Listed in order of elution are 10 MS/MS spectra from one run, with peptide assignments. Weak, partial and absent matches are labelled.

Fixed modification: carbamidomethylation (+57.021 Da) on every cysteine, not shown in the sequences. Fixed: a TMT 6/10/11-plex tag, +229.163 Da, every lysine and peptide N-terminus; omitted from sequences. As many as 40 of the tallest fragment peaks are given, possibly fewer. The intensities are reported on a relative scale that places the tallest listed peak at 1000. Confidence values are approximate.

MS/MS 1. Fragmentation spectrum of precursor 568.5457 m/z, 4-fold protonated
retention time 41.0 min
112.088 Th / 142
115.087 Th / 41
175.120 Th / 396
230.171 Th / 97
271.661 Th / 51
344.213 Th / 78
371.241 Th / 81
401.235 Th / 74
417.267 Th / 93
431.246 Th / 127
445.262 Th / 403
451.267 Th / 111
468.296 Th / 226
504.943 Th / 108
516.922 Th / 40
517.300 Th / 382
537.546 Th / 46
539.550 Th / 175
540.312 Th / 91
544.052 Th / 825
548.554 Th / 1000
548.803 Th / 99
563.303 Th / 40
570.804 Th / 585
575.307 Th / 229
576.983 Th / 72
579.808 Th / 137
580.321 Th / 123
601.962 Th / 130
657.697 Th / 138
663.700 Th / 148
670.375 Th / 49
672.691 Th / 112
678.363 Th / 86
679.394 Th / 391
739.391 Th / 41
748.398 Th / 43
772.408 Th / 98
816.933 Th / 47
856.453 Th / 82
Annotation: y1 +R (175.120), y3 +PV (371.241), y4 +P (468.296), y6 +PN (679.394), y9++ +PTR (517.300), b2 +GG (344.213), b3 +T (445.262), b6 +PAG (670.375), b16+++ (601.962), y4-NH3 (451.267), y11-H3PO4++ (580.321), b7-H2O (739.391), b11-H3PO4++ (570.804), a3 (417.267), p-H3PO4++++ (544.052), immonium R-NH3 (112.088), cleaved tag (230.171)
Proposed peptides:
1. GGTPAGSTRGS[+79.9663]PTRPNPPVR: 90%
Calculated mass: 2270.1484 Da; Matched intensity: 57%; Observed mass: 2270.154 Da

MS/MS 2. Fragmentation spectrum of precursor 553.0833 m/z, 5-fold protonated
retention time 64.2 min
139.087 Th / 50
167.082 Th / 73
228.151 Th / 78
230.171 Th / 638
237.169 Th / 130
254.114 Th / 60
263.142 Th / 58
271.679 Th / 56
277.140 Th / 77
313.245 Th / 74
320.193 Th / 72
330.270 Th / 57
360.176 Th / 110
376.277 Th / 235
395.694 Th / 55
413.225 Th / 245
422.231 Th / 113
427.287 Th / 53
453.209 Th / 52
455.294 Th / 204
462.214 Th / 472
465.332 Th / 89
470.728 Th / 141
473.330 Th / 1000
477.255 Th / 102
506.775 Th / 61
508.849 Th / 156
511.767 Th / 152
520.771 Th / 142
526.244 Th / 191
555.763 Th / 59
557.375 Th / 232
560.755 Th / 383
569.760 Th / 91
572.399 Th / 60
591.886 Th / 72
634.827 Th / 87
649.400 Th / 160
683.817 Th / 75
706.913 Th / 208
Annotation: y1 +K (376.277), y2 +P (473.330), y2++ (237.169), y3 +V (572.399), y4++ +K (465.332), y5++ +S (508.849), y6++ +P (557.375), b2++ +RS[+79.9663] (277.140), b6++ (462.214), b7++ +Q (526.244), b8++ +S (569.760), b10++ +LD (683.817), y7-H3PO4++ (591.886), y8-H3PO4++ (649.400), y9-H3PO4++ (706.913), b2-H3PO4 (455.294), b2-H3PO4++ (228.151), b4-H3PO4++ (320.193), b4-H2O++ (360.176), b5-H2O++ (395.694), b6-H3PO4++ (413.225), b6-H2O++ (453.209), b7-H3PO4++ (477.255), b8-H3PO4++ (520.771), b8-H2O++ (560.755), b10-H3PO4++ (634.827), cleaved tag (230.171)
Proposed peptides:
1. RS[+79.9663]PSADQSLDDS[+79.9663]PSKVPK: 95%
Calculated mass: 2760.3705 Da; Matched intensity: 84%; Observed mass: 2760.380 Da

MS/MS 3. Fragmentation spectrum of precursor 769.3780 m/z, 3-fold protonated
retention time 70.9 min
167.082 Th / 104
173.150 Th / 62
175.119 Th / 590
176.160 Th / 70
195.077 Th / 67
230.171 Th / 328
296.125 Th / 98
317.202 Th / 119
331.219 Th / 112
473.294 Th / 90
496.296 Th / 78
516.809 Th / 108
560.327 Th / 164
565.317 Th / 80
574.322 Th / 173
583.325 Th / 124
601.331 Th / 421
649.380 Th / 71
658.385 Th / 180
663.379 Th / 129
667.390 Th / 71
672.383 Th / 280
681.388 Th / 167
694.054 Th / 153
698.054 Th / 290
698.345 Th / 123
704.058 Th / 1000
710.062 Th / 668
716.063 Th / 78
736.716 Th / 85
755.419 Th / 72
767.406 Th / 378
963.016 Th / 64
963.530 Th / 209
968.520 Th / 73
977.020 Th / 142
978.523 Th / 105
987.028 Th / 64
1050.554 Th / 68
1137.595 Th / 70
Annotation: y1 +R (175.119), y5 (601.331), b1 +T (331.219), y5-H2O (583.325), y7-H3PO4 (767.406), y9-H3PO4 (963.530), y10-H3PO4 (1050.554), y11-H3PO4 (1137.595), b7-H3PO4++ (574.322), b9-H3PO4++ (672.383), p-H3PO4+++ (736.716), cleaved tag (230.171)
Proposed peptides:
1. TS[+79.9663]SKESSPVPS[+79.9663]PTLDR: 30%
2. TSSKES[+79.9663]SPVPS[+79.9663]PTLDR: 20%
3. TSS[+79.9663]KESSPVPS[+79.9663]PTLDR: 20%
4. TSSKESS[+79.9663]PVPS[+79.9663]PTLDR: 15%
Localization is not certain.
Observed mass: 2305.112 Da

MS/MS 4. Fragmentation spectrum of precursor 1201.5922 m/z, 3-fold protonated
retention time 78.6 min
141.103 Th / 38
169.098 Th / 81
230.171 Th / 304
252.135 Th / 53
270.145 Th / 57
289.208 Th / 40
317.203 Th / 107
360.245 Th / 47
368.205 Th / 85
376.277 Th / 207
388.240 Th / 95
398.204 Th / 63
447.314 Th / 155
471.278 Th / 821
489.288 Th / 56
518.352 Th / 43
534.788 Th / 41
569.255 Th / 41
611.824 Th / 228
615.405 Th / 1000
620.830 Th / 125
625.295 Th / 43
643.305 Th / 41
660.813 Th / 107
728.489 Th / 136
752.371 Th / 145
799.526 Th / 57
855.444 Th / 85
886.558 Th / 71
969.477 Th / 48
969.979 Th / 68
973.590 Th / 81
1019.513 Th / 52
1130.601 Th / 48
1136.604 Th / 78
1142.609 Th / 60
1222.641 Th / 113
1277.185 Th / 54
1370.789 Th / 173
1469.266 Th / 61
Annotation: y1 +K (376.277), y2 +A (447.314), y3 +A (518.352), y4 +P (615.405), y5 +L (728.489), y6 +A (799.526), y7 +S (886.558), y8 +S (973.590), y12 (1370.789), b1 +S (317.203), b2 +A (388.240), b3 +T[+79.9663] (569.255), b3-H3PO4 (471.278), b7-H3PO4 (855.444), b9-H3PO4++ (534.788), b11-H3PO4++ (660.813), a1 (289.208), a2 (360.245), internal PA-CO (141.103), internal PA (169.098), internal PAT-H2O (252.135), internal PAT (270.145), internal PATQ (398.204), cleaved tag (230.171)
Proposed peptides:
1. SAT[+79.9663]PATDGRAT[+79.9663]PATEESTVPATQSSALPAAK: 30%
2. SAT[+79.9663]PATDGRATPATEES[+79.9663]TVPATQSSALPAAK: 30%
3. SAT[+79.9663]PATDGRATPATEEST[+79.9663]VPATQSSALPAAK: 20%
4. SAT[+79.9663]PATDGRATPAT[+79.9663]EESTVPATQSSALPAAK: 15%
Localization is not certain.
Observed mass: 3601.755 Da

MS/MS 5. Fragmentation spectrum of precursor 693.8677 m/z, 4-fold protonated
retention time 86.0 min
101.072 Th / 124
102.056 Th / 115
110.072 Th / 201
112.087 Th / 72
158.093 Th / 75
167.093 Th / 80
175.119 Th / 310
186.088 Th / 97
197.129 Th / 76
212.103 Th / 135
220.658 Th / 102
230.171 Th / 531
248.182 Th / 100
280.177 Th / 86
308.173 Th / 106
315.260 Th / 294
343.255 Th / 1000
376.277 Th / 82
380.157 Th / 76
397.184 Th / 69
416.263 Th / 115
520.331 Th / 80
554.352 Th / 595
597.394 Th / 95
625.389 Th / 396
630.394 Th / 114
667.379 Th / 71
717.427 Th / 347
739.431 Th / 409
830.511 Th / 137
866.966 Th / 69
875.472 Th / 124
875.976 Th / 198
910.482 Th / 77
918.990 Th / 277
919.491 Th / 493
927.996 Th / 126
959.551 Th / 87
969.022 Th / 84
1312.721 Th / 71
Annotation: y1 +R (175.119), y3 +QI (416.263), y5 +TI (630.394), y6 +S (717.427), y7 +L (830.511), y8 +E (959.551), b1 +I (343.255), b3 +PN (554.352), b4 +A (625.389), b5 +N (739.431), y1-NH3 (158.093), y12-H3PO4 (1312.721), y16-H3PO4++ (875.472), y17-H3PO4++ (918.990), a1 (315.260), a4 (597.394), internal NA (186.088), internal PN (212.103), internal PNAN (397.184), immonium Q (101.072), immonium E (102.056), immonium H (110.072), immonium R-NH3 (112.087), cleaved tag (230.171), y16-H3PO4++ 13C (875.976), y17-H3PO4++ 13C (919.491)
Proposed peptides:
1. IPNANVSGSHRGS[+79.9663]VQELSTIQIR: 75%
2. IPNANVSGS[+79.9663]HRGSVQELSTIQIR: 20%
Localization is not certain.
Observed mass: 2771.442 Da

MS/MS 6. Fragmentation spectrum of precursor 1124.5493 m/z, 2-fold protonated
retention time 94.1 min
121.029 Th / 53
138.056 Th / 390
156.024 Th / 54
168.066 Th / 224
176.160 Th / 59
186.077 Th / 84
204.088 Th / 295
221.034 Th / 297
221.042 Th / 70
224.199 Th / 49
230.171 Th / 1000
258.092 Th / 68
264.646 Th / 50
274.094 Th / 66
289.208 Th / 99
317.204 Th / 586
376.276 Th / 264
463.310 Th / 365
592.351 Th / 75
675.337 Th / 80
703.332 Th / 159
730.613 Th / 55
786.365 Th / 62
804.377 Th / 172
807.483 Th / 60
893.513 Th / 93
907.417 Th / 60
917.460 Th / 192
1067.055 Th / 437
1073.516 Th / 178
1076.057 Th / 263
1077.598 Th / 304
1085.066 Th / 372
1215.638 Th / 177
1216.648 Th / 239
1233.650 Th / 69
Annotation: y1 +K (376.276), y2 +S (463.310), y3 +E (592.351), y6 +STL (893.513), y8 +PS (1077.598), b1 +S (317.204), b4 +PCE (703.332), b5 +T (804.377), b6 +I (917.460), y10-H3PO4 (1233.650), b5-H2O (786.365), b8-H3PO4 (1073.516), a1 (289.208), a4 (675.337), cleaved tag (230.171)
Proposed peptides:
1. SPCETISS[+79.9663]PSSTLESK: 75%
2. SPCETIS[+79.9663]SPSSTLESK: 25%
Localization is not certain.
Observed mass: 2247.084 Da

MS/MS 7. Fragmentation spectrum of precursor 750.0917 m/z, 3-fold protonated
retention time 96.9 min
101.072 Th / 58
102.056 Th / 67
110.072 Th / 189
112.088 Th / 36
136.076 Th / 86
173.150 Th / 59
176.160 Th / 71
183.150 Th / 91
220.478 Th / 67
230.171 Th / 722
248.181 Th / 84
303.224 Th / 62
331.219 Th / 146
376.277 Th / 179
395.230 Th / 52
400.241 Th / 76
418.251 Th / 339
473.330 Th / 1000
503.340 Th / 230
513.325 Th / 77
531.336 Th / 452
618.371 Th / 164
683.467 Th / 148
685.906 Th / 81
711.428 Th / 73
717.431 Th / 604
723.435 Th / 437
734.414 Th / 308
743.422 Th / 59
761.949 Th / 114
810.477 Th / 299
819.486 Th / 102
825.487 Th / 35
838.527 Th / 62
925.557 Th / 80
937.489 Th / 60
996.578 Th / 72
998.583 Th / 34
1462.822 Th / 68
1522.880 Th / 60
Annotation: y1 +K (376.277), y2 +P (473.330), y4 +PI (683.467), b1 +T (331.219), b2 +S (418.251), b3 +L (531.336), b6 +PPI (838.527), b7 +S (925.557), b10++ +PGR (618.371), y12-H3PO4++ (761.949), y13-H3PO4++ (810.477), b2-H2O (400.241), b3-H2O (513.325), b12-H3PO4++ (734.414), a1 (303.224), a3 (503.340), p-H3PO4+++ (717.431), internal SLPP (395.230), immonium R-NH3 (112.088), immonium Y (136.076), cleaved tag (230.171)
Proposed peptides:
1. TSLPPISPGRYS[+79.9663]PIPK: 99%
Calculated mass: 2247.2434 Da; Matched intensity: 75%; Observed mass: 2247.253 Da

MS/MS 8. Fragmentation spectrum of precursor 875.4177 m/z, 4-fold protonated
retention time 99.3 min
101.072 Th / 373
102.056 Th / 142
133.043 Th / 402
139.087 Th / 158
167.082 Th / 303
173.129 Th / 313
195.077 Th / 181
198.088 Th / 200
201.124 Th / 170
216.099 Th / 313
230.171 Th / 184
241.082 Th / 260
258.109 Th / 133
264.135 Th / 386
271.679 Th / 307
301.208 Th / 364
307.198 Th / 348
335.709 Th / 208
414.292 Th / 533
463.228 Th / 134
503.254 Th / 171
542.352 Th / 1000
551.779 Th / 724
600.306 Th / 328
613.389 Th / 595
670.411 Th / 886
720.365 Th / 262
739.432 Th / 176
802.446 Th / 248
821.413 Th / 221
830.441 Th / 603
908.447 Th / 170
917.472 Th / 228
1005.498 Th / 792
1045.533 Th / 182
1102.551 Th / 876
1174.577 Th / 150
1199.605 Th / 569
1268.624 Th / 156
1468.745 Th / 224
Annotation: y4 (463.228), y7 +GSL (720.365), y8 +T (821.413), y9 +S (908.447), y10 +P (1005.498), y10++ (503.254), y11 +P (1102.551), y11++ (551.779), y12 +P (1199.605), y12++ (600.306), b1 +A (301.208), b2 +I (414.292), b3 +Q (542.352), b4 +A (613.389), b5 +G (670.411), b6 +C (830.441), b7 +S (917.472), b8 +Q (1045.533), b9 +E (1174.577), y13-H3PO4 (1268.624), y15-H3PO4 (1468.745), a6 (802.446), internal SL-CO (173.129), internal SQ-H2O (198.088), internal SL (201.124), internal SQ (216.099), internal QE (258.109), immonium Q (101.072), immonium E (102.056), immonium C(cam) (133.043), cleaved tag (230.171)
Proposed peptides:
1. AIQAGCSQEEDSVSLQSLS[+79.9663]PPPSTGSLSNSR: 90%
2. AIQAGCSQEEDSVSLQS[+79.9663]LSPPPSTGSLSNSR: 5%
Localization is not certain.
Calculated mass: 3497.6184 Da; Matched intensity: 83%; Observed mass: 3497.642 Da

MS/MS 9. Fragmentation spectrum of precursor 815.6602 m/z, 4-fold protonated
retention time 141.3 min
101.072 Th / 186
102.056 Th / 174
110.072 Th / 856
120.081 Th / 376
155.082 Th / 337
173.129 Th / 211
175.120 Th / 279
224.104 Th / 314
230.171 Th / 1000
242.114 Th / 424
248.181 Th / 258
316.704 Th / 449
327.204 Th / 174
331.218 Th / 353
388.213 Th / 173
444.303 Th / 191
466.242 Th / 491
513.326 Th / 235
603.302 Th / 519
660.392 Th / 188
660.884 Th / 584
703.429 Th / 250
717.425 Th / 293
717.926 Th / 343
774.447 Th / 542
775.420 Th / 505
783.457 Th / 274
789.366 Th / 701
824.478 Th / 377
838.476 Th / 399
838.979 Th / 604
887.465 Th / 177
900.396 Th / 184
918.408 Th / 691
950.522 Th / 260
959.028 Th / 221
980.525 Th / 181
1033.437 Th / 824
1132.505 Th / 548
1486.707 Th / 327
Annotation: y1 +R (175.120), y4 +SFG (466.242), y5 +H (603.302), y7 +GE (789.366), y8 +E (918.408), y9 +D (1033.437), y10 +V (1132.505), y14 (1486.707), b1 +T (331.218), b2 +L (444.303), b11++ (887.465), y8-H2O (900.396), b3-H3PO4 (513.326), b4-H3PO4 (660.392), b5-H3PO4 (775.420), b8-H3PO4++ (660.884), b9-H3PO4++ (717.425), b10-H3PO4++ (774.447), b11-H3PO4++ (838.476), b14-H3PO4++ (959.028), internal PG (155.082), internal PGS-H2O (224.104), internal PGS (242.114), immonium Q (101.072), immonium E (102.056), immonium H (110.072), immonium F (120.081), cleaved tag (230.171), b9-H3PO4++ 13C (717.926), b11-H3PO4++ 13C (838.979)
Proposed peptides:
1. TLS[+79.9663]FDTSKLNQPGSIVDEGEHSFGR: 99%
Calculated mass: 3258.5964 Da; Matched intensity: 83%; Observed mass: 3258.612 Da

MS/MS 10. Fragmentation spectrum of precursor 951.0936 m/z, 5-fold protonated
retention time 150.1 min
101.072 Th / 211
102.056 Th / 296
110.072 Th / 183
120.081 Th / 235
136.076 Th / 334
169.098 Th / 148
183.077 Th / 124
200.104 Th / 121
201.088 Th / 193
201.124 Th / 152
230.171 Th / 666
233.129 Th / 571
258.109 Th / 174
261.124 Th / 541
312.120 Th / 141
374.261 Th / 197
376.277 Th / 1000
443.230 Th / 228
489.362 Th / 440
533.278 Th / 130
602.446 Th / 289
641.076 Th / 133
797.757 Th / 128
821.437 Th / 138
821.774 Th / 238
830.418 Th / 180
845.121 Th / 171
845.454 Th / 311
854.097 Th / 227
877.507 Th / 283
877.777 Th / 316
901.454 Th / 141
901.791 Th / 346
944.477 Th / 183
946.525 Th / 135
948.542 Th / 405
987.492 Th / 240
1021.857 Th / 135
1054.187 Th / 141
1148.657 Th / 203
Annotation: y1 +K (376.277), y2 +I (489.362), y3 +L (602.446), y5 +CD (877.507), y6 +A (948.542), y8 +SI (1148.657), b3 +TSD (533.278), b15+++ (830.418), b16+++ +A (854.097), b17+++ +A (877.777), b18+++ +A (901.454), internal AP (169.098), internal EA-H2O (183.077), internal AQ (200.104), internal EA (201.088), internal IS (201.124), internal PY-CO (233.129), internal QE (258.109), internal PY (261.124), immonium Q (101.072), immonium E (102.056), immonium F (120.081), immonium Y (136.076), cleaved tag (230.171), b18+++ 13C (901.791)
Proposed peptides:
1. TSDSKEEIKEPES[+79.9663]FNAAAQEAEAPYISIACDLIK: 40%
2. TSDS[+79.9663]KEEIKEPESFNAAAQEAEAPYISIACDLIK: 35%
3. TSDSKEEIKEPESFNAAAQEAEAPY[+79.9663]ISIACDLIK: 5%
Localization is not certain.
Observed mass: 4750.432 Da

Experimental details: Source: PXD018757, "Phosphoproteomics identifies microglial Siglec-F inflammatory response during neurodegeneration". The sample was sourced from Mus musculus. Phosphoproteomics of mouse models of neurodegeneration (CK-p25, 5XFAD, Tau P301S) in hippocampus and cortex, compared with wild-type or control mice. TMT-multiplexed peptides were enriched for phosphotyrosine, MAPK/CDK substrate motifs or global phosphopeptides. Experimental condition: method: TMT labelled, phosphopeptide enrichment, LC-MS/MS. Protease: trypsin. The data were collected using HCD fragmentation.